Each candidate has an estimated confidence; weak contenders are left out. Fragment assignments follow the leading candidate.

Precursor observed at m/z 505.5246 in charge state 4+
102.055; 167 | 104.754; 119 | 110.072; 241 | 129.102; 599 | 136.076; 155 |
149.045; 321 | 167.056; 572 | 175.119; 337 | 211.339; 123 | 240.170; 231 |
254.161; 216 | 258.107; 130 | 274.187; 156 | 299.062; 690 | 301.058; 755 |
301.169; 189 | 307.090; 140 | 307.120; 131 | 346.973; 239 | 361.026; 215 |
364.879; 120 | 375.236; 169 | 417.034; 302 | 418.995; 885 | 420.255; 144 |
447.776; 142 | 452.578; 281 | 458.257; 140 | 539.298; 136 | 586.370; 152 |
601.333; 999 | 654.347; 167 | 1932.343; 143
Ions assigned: none
Putative peptide: unassigned

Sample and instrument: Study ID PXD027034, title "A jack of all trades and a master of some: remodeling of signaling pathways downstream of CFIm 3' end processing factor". Organism of origin: Homo sapiens. MS instrument: Q Exactive HF.